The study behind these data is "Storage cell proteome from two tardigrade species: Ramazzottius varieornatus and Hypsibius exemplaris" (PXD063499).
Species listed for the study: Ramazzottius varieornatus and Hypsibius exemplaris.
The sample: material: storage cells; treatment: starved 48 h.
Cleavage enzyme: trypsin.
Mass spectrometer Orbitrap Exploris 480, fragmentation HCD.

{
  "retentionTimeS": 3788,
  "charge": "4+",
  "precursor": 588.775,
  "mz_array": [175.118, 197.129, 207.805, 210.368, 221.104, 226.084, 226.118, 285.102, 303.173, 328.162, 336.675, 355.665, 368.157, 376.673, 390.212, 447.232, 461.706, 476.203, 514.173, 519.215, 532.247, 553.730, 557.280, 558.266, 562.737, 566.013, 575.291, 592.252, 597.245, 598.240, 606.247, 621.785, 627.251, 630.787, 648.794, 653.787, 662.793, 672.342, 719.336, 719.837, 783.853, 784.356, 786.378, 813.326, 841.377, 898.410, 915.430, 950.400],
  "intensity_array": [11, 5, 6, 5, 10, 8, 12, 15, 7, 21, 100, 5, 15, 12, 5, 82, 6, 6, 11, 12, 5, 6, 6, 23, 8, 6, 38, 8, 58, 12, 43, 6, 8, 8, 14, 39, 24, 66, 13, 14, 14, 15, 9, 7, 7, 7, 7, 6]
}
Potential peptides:
  M[+15.9949]HNDLWHSSSLLENPQGSQR (confidence 99%)
Modifications: oxidation on M1 | Chemical formula: C98H150N32O34S | Cleavages seen: 17 of 19 | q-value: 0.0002 | Taxon: Ramazzottius varieornatus | Precursor neutral mass: 2351.071 Da
Ion assignments:
175.118	y1 +R
303.173	y2 +Q
390.212	y3 +S
447.232	y4 +G
575.291	y5 +Q
672.342	y6 +P
336.675	y6²⁺
786.378	y7 +N
915.430	y8 +E
285.102	b2 +M[+15.9949]H
514.173	b4 +ND
627.251	b5 +L
813.326	b6 +W
950.400	b7 +H
519.215	b8²⁺ +S
562.737	b9²⁺ +S
606.247	b10²⁺ +S
662.793	b11²⁺ +L
719.336	b12²⁺ +L
783.853	b13²⁺ +E
557.280	y5-H2O
558.266	y5-NH3
328.162	y6-NH3²⁺
898.410	y8-NH3
221.104	b2-CH4SO
553.730	b9-H2O²⁺
597.245	b10-H2O²⁺
653.787	b11-H2O²⁺
226.118	PQ internal
719.837	b12²⁺+i
784.356	b13²⁺+i